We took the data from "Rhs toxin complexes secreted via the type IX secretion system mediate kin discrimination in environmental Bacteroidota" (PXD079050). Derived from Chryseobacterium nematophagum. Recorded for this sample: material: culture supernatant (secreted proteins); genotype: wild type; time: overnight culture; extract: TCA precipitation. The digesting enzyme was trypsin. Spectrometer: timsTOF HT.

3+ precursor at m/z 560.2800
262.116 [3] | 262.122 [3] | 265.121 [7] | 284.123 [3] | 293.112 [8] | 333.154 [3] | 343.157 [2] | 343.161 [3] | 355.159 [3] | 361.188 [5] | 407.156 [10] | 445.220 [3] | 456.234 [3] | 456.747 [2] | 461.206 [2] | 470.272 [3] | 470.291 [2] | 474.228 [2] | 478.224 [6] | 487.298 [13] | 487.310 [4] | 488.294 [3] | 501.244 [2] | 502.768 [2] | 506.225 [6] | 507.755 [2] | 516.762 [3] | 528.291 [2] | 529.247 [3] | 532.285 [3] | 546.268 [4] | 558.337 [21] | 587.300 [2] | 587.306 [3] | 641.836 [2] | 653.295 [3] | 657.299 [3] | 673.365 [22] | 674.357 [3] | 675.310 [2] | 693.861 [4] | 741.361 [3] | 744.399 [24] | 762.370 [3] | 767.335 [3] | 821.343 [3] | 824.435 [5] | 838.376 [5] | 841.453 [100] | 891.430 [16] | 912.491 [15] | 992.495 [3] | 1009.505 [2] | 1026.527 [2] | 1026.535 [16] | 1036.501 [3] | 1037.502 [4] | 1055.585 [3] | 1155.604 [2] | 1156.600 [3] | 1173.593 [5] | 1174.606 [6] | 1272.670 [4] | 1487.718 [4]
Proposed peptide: YENVFNAPADAPSKR
Confidence in the match: 99%
Precursor mass error: +4.2 ppm | Explained intensity: 75% | Bond coverage: 10 of 14 | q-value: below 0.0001 | Order not fixed by the main ion series: Y1-E2, P12-R15
What each peak is: [(262.116, "int FN"), (265.121, "a2"), (284.123, "int PAD"), (293.112, "b2"), (333.154, "int FNA"), (343.161, "int ENV"), (355.159, "int APAD"), (361.188, "int NVF"), (407.156, "b3"), (456.747, "y9²⁺"), (470.272, "y4-NH3"), (487.298, "y4"), (506.225, "b4"), (558.337, "y5"), (587.306, "y11²⁺"), (653.295, "b5"), (673.365, "y6"), (693.861, "y13²⁺"), (744.399, "y7"), (767.335, "b6"), (821.343, "b7-NH3"), (824.435, "y8-NH3"), (838.376, "b7"), (841.453, "y8"), (912.491, "y9"), (1009.505, "y10-NH3"), (1026.535, "y10"), (1155.604, "y11-H2O"), (1156.600, "y11-H2O isotope"), (1173.593, "y11"), (1174.606, "y11 isotope"), (1272.670, "y12")]